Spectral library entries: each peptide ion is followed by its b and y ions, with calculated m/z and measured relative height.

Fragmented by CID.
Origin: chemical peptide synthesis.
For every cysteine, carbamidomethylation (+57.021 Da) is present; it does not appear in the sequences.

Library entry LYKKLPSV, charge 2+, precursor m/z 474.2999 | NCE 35
• 671.445 | 100% (y6+)
• 417.758 | 80% (y7++)
• 415.255 | 63% (y4+)
• 543.350 | 26% (y5+)
• 302.171 | 25% (y3+)
• 646.429 | 21% (b5+)
• 336.226 | 16% (y6++)
• 277.155 | 15% (b2+)
• 834.508 | 11% (y7+)
• 830.513 | 8% (b7+)
• 205.118 | 7% (y2+)
• 405.250 | 7% (b3+)
• 533.345 | 6% (b4+)
• 267.176 | 5% (b4++)
• 372.244 | 5% (b6++)
• 743.481 | 5% (b6+)
• 272.179 | 2% (y5++)

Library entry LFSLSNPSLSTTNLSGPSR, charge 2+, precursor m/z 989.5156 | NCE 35
• 1316.680 | 100% (y13+)
• 1019.512 | 39% (y10+)
• 932.480 | 24% (y9+)
• 1430.723 | 15% (y14+)
• 503.257 | 13% (y5+)
• 859.439 | 12% (y17++)
• 959.520 | 12% (b9+)
• 1517.755 | 12% (y15+)
• 730.384 | 10% (y7+)
• 831.432 | 10% (y8+)
• 416.225 | 9% (y4+)
• 616.341 | 8% (y6+)
• 662.351 | 8% (b6+)
• 1132.596 | 8% (y11+)
• 1219.628 | 8% (y12+)
• 658.844 | 6% (y13++)
• 815.923 | 6% (y16++)
• 1475.774 | 5% (b14+)
• 759.404 | 4% (b7+)
• 846.436 | 4% (b8+)
• 1562.806 | 4% (b15+)
• 715.865 | 3% (y14++)
• 1046.552 | 3% (b10+)
• 1717.871 | 3% (y17+)
• 359.204 | 2% (y3+)
• 548.308 | 2% (b5+)
• 610.318 | 2% (y12++)
• 1248.647 | 2% (b12+)
• 1362.690 | 2% (b13+)
• 1803.912 | 2% (b18+)
• 348.192 | 1% (b3+)
• 1147.599 | 1% (b11+)
• 1619.828 | 1% (b16+)

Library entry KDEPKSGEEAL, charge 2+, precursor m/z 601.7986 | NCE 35
• 830.425 | 100% (y8+)
• 536.251 | 95% (b10++)
• 1074.495 | 79% (y10+)
• 373.172 | 48% (b3+)
• 959.468 | 33% (y9+)
• 871.416 | 21% (b8+)
• 500.733 | 20% (b9++)
• 1000.458 | 19% (b9+)
• 518.246 | 18% (y5+)
• 244.129 | 15% (b2+)
• 470.225 | 9% (b4+)
• 685.352 | 7% (b6+)
• 733.373 | 7% (y7+)
• 203.139 | 6% (y2+)
• 537.751 | 6% (y10++)
• 1071.495 | 6% (b10+)
• 436.211 | 3% (b8++)
• 742.373 | 3% (b7+)
• 332.182 | 2% (y3+)
• 367.190 | 2% (y7++)
• 415.716 | 2% (y8++)
• 480.238 | 2% (y9++)
• 461.224 | 1% (y4+)

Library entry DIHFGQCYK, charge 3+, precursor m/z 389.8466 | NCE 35
• 470.207 | 100% (y3+)
• 310.176 | 8% (y2+)
• 229.118 | 6% (b2+)
• 349.666 | 6% (b6++)
• 401.681 | 5% (y6++)
• 526.753 | 5% (y8++)
• 147.113 | 4% (y1+)
• 183.592 | 4% (b3++)
• 366.177 | 4% (b3+)
• 235.607 | 3% (y3++)
• 257.126 | 3% (b4++)
• 285.637 | 3% (b5++)
• 429.682 | 3% (b7++)
• 570.267 | 3% (b5+)
• 598.265 | 3% (y4+)
• 155.592 | 2% (y2++)
• 299.636 | 2% (y4++)
• 328.147 | 2% (y5++)
• 655.287 | 2% (y5+)
• 511.213 | 1% (b8++)
• 698.326 | 1% (b6+)

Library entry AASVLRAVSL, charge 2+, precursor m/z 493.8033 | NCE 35
• 768.473 | 100% (b8+)
• 219.134 | 48% (y2+)
• 428.256 | 20% (b9++)
• 658.425 | 15% (y6+)
• 844.525 | 10% (y8+)
• 855.505 | 10% (b9+)
• 422.766 | 9% (y8++)
• 545.341 | 8% (y5+)
• 384.740 | 7% (b8++)
• 598.367 | 6% (b6+)
• 669.404 | 6% (b7+)
• 442.266 | 4% (b5+)
• 329.182 | 3% (b4+)
• 389.239 | 3% (y4+)
• 757.493 | 3% (y7+)
• 318.202 | 2% (y3+)
• 379.250 | 1% (y7++)

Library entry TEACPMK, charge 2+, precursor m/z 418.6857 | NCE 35
• 606.274 | 100% (y5+)
• 231.098 | 35% (b2+)
• 375.206 | 18% (y3+)
• 535.237 | 11% (y4+)
• 462.165 | 7% (b4+)
• 302.135 | 5% (b3+)
• 690.259 | 4% (b6+)
• 735.316 | 4% (y6+)
• 147.113 | 3% (y1+)
• 278.153 | 2% (y2+)
• 303.641 | 1% (y5++)
• 368.162 | 1% (y6++)

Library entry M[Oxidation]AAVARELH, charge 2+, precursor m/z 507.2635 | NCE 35
• 858.450 | 100% (b8+)
• 745.366 | 63% (b7+)
• 625.342 | 47% (y5+)
• 724.410 | 41% (y6+)
• 795.447 | 35% (y7+)
• 156.077 | 30% (y1+)
• 269.161 | 22% (y2+)
• 219.080 | 20% (b2+)
• 290.117 | 20% (b3+)
• 389.185 | 19% (b4+)
• 398.203 | 16% (y3+)
• 554.305 | 11% (y4+)
• 429.729 | 8% (b8++)
• 433.746 | 5% (y8++)
• 616.324 | 5% (b6+)
• 373.187 | 4% (b7++)
• 866.484 | 4% (y8+)
• 362.709 | 3% (y6++)
• 460.222 | 3% (b5+)
• 313.174 | 2% (y5++)

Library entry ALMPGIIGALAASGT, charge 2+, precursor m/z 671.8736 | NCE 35
• 760.420 | 100% (y9+)
• 583.327 | 88% (b6+)
• 1027.578 | 62% (y12+)
• 696.411 | 38% (b7+)
• 647.336 | 29% (y8+)
• 937.554 | 23% (b10+)
• 316.169 | 18% (b3+)
• 824.470 | 15% (b9+)
• 1008.591 | 13% (b11+)
• 519.277 | 10% (y6+)
• 1079.628 | 10% (b12+)
• 406.193 | 9% (y5+)
• 335.156 | 4% (y4+)
• 753.433 | 4% (b8+)
• 1166.660 | 4% (b13+)
• 590.314 | 3% (y7+)
• 470.243 | 2% (b5+)
• 873.504 | 2% (y10+)
• 264.119 | 1% (y3+)

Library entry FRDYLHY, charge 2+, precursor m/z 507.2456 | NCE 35
• 416.709 | 100% (b6++)
• 695.351 | 65% (b5+)
• 319.140 | 16% (y2+)
• 832.410 | 11% (b6+)
• 419.204 | 7% (b3+)
• 182.081 | 6% (y1+)
• 582.267 | 3% (b4+)
• 595.287 | 3% (y4+)
• 710.314 | 3% (y5+)
• 304.177 | 2% (b2+)
• 432.224 | 2% (y3+)

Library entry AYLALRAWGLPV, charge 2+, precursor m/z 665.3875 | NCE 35
• 1115.636 | 100% (b10+)
• 945.531 | 34% (b8+)
• 215.139 | 33% (y2+)
• 629.869 | 13% (y11++)
• 606.848 | 11% (b11++)
• 558.322 | 10% (b10++)
• 1002.552 | 10% (b9+)
• 642.361 | 8% (y6+)
• 759.451 | 8% (b7+)
• 571.324 | 7% (y5+)
• 385.245 | 6% (y4+)
• 798.462 | 6% (y7+)
• 688.414 | 5% (b6+)
• 328.223 | 4% (y3+)
• 419.229 | 4% (b4+)
• 532.313 | 4% (b5+)
• 548.337 | 3% (y10++)
• 911.546 | 3% (y8+)
• 982.583 | 3% (y9+)
• 348.192 | 2% (b3+)
• 491.795 | 2% (y9++)
• 1095.667 | 2% (y10+)
• 501.780 | 1% (b9++)

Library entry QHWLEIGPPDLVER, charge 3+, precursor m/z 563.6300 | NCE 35
• 413.227 | 100% (y7++)
• 441.738 | 38% (y8++)
• 864.436 | 29% (b7+)
• 432.722 | 27% (b7++)
• 728.394 | 25% (y6+)
• 825.446 | 22% (y7+)
• 498.280 | 18% (y9++)
• 481.248 | 17% (b8++)
• 807.415 | 15% (b6+)
• 694.331 | 11% (b5+)
• 882.468 | 11% (y8+)
• 404.211 | 6% (b6++)
• 643.830 | 4% (b11++)
• 693.364 | 4% (b12++)
• 304.162 | 3% (y2+)
• 403.230 | 3% (y3+)
• 516.314 | 3% (y4+)
• 529.775 | 2% (b9++)
• 631.341 | 2% (y5+)
• 712.383 | 2% (y12++)
• 347.669 | 1% (b5++)
• 364.701 | 1% (y6++)
• 619.343 | 1% (y11++)
• 995.552 | 1% (y9+)

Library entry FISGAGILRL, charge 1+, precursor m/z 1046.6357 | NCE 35
• 915.541 | 100% (b9+)
• 646.356 | 25% (b7+)
• 533.272 | 19% (b6+)
• 786.483 | 15% (y8+)
• 699.451 | 13% (y7+)
• 571.393 | 8% (y5+)
• 759.440 | 8% (b8+)
• 899.567 | 7% (y9+)
• 401.287 | 4% (y3+)
• 514.371 | 4% (y4+)
• 642.430 | 4% (y6+)
• 476.250 | 3% (b5+)
• 405.213 | 2% (b4+)

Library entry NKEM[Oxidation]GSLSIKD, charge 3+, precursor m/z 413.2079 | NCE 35
• 462.256 | 100% (y4+)
• 331.690 | 60% (y6++)
• 575.340 | 54% (y5+)
• 388.684 | 38% (b7++)
• 552.790 | 38% (b10++)
• 375.224 | 29% (y3+)
• 288.174 | 21% (y5++)
• 134.045 | 17% (y1+)
• 562.287 | 15% (y10++)
• 576.245 | 15% (b5+)
• 432.200 | 13% (b8++)
• 663.277 | 13% (b6+)
• 231.632 | 10% (y4++)
• 498.239 | 10% (y9++)
• 262.140 | 8% (y2+)
• 372.188 | 8% (b3+)
• 243.145 | 4% (b2+)
• 260.115 | 4% (b4++)
• 360.200 | 4% (y7++)
• 488.742 | 4% (b9++)
• 519.223 | 4% (b4+)
• 662.372 | 4% (y6+)
• 719.393 | 4% (y7+)
• 776.361 | 4% (b7+)
• 976.477 | 4% (b9+)
• 433.718 | 2% (y8++)

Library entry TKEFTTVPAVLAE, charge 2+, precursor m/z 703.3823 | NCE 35
• 599.340 | 100% (y6+)
• 807.425 | 94% (b7+)
• 1074.583 | 23% (b10+)
• 1187.667 | 14% (b11+)
• 594.337 | 13% (b11++)
• 629.856 | 13% (b12++)
• 452.742 | 8% (b8++)
• 607.309 | 8% (b5+)
• 332.182 | 6% (y3+)
• 975.515 | 4% (b9+)
• 1258.704 | 4% (b12+)
• 219.098 | 3% (y2+)
• 506.261 | 3% (b4+)
• 799.456 | 3% (y8+)
• 900.504 | 3% (y9+)
• 431.250 | 2% (y4+)
• 537.795 | 2% (b10++)
• 1176.615 | 2% (y11+)
• 652.858 | 1% (y12++)
• 708.356 | 1% (b6+)
• 904.477 | 1% (b8+)